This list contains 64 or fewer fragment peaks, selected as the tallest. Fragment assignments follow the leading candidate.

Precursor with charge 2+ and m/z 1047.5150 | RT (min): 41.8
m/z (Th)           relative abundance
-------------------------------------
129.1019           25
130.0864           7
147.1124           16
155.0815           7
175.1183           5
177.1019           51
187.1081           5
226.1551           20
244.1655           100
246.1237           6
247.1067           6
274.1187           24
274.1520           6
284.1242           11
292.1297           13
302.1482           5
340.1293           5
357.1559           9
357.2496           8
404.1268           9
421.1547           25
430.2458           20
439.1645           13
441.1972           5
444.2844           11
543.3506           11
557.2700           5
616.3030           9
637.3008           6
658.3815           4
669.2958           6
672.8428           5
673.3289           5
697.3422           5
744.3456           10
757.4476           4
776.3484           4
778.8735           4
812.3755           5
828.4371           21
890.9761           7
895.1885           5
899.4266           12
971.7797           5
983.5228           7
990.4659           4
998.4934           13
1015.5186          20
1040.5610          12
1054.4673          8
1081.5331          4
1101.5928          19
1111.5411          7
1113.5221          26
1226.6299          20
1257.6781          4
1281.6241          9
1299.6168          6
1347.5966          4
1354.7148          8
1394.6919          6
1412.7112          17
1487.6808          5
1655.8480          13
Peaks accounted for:
y1 +K	147.1124
y2 +P	244.1655
y3 +L	357.2496
y4 +S	444.2844
y5 +V	543.3506
y6 +D	658.3815
y7 +V	757.4476
y10 +GPE	1040.5610
y12 +GE	1226.6299
y13 +K	1354.7148
y16 +PGF	1655.8480
y16(2+)	828.4371
b2 +(+57.02)-FS	292.1297
b3 +M(+15.99)	439.1645
b9	1054.4673
b12(2+) +GPE	669.2958
b14(2+) +VD	776.3484
y1-H2O	129.1019
y1-NH3	130.0864
y2-H2O	226.1551
b2-H2O	274.1187
b3-H2O	421.1547
b9-CH4SO	990.4659
b14-CH4SO	1487.6808
a1	177.1019
p-CH4SO(2+)	1015.5186
internal PG	155.0815
internal VS	187.1081
internal EGP	284.1242
internal PGF	302.1482
internal PGFK	430.2458
internal PEVD	441.1972
Plausible peptides:
1. (+57.02)-FSM(+15.99)PGFKGEGPEVDVSLPK (likely, 70%)
Precursor neutral mass: 2093.015 Da

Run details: organism=Mus musculus. The sample: material: keratinocytes; genotype: Cre-inducible TurboID-MAP3K1 transgenic. Digest: trypsin. Setup: Orbitrap Eclipse, HCD.